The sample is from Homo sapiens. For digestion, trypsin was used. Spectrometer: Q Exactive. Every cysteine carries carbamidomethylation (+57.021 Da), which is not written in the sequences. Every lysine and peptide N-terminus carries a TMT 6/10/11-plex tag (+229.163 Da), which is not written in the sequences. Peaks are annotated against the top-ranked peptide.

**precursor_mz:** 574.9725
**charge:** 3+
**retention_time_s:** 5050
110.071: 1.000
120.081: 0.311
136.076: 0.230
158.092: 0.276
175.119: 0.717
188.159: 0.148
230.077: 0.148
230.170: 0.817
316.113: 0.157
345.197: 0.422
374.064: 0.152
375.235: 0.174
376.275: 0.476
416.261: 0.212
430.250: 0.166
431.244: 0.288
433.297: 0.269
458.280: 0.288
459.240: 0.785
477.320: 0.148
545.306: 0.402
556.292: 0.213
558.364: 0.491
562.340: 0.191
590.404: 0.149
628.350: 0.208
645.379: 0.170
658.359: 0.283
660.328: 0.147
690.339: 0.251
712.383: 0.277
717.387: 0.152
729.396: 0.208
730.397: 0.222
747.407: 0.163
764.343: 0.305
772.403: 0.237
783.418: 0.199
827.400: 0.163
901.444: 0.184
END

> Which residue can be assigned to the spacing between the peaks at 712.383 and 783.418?
For a gap of 71.035, the match is alanine (A), with residue mass 71.037.

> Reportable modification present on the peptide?
Yes, report deamidation on N9.

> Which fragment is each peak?
110.071 Imm-H | 158.092 y1-NH3+ | 175.119 y1+ | 230.170 intact tag | 316.113 N[+0.9840]AE internal | 375.235 y3+ | 431.244 a2+ | 459.240 b2+ | 556.292 b3+ | 690.339 y6+ | 712.383 b5+ | 783.418 b6+ | 827.400 y7+

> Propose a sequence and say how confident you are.
NDPVGAIHN[+0.9840]AESLR 85%